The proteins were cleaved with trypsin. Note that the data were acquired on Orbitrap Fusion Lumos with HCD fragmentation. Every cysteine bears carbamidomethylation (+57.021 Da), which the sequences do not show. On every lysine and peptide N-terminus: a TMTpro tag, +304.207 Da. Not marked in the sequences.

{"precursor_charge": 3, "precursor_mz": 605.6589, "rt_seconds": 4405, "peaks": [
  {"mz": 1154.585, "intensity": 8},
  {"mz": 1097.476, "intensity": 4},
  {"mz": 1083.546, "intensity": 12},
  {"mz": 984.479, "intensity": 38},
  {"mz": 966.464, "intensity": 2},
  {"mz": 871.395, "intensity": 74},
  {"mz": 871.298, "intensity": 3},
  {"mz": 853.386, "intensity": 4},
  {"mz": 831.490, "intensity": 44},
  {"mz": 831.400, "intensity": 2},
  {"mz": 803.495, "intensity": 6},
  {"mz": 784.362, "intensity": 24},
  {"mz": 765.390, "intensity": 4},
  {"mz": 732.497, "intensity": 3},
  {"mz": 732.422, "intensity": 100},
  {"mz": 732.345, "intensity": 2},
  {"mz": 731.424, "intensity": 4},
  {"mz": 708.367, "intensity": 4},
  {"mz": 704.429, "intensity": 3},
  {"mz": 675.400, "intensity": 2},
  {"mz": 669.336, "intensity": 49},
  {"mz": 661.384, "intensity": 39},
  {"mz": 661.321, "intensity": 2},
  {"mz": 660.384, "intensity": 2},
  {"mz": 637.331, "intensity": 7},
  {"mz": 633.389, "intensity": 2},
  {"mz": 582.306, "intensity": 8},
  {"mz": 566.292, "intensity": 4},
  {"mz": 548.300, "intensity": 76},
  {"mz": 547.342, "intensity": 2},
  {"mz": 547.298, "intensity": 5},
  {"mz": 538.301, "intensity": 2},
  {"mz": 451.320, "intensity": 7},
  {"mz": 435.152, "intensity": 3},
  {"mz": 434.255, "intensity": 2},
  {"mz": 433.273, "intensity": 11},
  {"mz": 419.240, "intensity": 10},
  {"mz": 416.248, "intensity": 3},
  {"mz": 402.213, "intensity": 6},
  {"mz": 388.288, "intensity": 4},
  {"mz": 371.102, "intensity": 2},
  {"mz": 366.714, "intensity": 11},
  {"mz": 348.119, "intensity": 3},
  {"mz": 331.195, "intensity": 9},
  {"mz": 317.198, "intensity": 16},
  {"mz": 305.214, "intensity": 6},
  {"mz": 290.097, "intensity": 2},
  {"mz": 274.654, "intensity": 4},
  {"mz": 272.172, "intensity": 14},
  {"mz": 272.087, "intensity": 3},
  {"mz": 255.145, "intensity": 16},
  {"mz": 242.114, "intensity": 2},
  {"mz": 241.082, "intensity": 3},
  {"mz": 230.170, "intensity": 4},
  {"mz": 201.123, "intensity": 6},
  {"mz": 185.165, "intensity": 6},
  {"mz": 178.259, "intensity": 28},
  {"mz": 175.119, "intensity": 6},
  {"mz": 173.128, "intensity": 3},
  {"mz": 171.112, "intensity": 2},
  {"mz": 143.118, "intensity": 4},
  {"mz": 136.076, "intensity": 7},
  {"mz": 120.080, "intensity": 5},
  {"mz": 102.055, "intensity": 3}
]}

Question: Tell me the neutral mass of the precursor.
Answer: Using (m/z − 1.00728) × 3, the mass is 1813.955 Da.

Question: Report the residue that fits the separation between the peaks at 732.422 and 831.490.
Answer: gap=99.068; residue=valine (V); residue mass=99.068

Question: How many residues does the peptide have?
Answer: Residues: 13.

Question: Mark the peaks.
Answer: {"732.422": "b4", "548.300": "b2", "871.395": "y7", "669.336": "y5", "831.490": "b5", "661.384": "b3", "984.479": "y8", "784.362": "y6", "255.145": "y2-NH3", "272.172": "y2", "1083.546": "y9", "433.273": "b1", "419.240": "y3", "582.306": "y4", "1154.585": "y10", "136.076": "immonium Y", "201.123": "IS internal", "175.119": "y1", "305.214": "intact tag", "803.495": "a5", "402.213": "y3-NH3", "120.080": "immonium F", "853.386": "y7-H2O", "143.118": "AV-CO internal", "704.429": "a4", "173.128": "IS-CO internal", "272.087": "SDS-H2O internal", "290.097": "SDS internal", "633.389": "a3", "966.464": "y8-H2O", "171.112": "AV internal"}

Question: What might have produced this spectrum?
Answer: QDIAVISDSYFPR
Confidence: 0.99